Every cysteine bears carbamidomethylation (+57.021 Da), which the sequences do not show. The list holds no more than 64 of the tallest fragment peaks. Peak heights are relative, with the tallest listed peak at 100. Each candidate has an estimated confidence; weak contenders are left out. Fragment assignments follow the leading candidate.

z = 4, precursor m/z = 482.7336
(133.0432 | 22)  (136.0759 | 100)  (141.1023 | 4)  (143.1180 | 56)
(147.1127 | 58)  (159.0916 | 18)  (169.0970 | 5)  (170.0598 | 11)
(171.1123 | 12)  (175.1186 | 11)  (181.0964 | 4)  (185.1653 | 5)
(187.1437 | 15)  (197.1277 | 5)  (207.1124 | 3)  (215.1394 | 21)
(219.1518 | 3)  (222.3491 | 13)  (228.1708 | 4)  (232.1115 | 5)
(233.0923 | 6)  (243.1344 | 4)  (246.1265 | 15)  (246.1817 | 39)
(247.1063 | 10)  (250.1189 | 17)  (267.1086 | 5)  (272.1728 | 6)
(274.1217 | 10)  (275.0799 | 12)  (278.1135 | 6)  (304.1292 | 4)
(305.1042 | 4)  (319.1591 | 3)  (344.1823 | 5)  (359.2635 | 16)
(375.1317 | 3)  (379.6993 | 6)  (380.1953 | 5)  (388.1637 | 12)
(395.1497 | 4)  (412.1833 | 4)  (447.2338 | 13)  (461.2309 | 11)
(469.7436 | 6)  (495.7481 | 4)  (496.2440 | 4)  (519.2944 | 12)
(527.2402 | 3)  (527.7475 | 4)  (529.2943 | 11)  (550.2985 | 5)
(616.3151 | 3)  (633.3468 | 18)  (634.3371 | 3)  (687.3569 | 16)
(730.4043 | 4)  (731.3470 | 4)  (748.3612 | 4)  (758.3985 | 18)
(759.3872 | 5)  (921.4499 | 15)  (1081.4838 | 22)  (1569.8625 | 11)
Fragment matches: 147.1127 y1 +K | 246.1817 y2 +V | 359.2635 y3 +L | 519.2944 y4 +C | 633.3468 y5 +N | 748.3612 y6 +D | 171.1123 b2 +GI | 550.2985 b5 +EHI | 687.3569 b6 +H | 344.1823 b6^2 | 758.3985 b7 +A | 379.6993 b7^2 | 921.4499 b8 +Y | 461.2309 b8^2 | 1081.4838 b9 +C | 228.1708 y2-H2O | 616.3151 y5-NH3 | 731.3470 y6-NH3 | 143.1180 a2 | 215.1394 int. IE-CO | 243.1344 int. IE | 246.1265 int. CL-CO | 267.1086 int. EH | 274.1217 int. CL | 275.0799 int. NC | 375.1317 int. CVD | 388.1637 int. NCL | 133.0432 Imm-C(cam) | 136.0759 Imm-Y
Leading candidate: GIEHIHAYCVDNCLVK
Match probability: 0.99
Not ruled out: -
Molecular formula: C83H130N24O25S2; Calculated mass: 1926.9080 Da; Bond coverage: 12 of 15; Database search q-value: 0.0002; Organism: Verticillium dahliae; Residues whose order the peaks leave open: G1-I2, E3-I5

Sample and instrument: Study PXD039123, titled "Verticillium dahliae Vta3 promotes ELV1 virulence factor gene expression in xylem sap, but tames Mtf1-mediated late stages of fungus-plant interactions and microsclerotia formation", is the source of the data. The analysed material came from Verticillium dahliae JR2. Mycelium grown 5 days in potato dextrose medium; protein extraction, GFP-Trap agarose pull-down, chloroform-methanol extraction, trypsin digest with RapiGest, StageTip cleanup; nanoLC-MS/MS on Q Exactive HF (HCD), MaxQuant/Perseus label-free analysis. Experimental condition: strain: JR2; material: mycelium; medium: potato dextrose medium; time: 5 days growth; extract: GFP-Trap pull-down eluate. Digest: trypsin. Instrument of acquisition: Q Exactive HF. These are deconvoluted peaks, so an ion of higher charge, the precursor included, can appear at its 1+ m/z.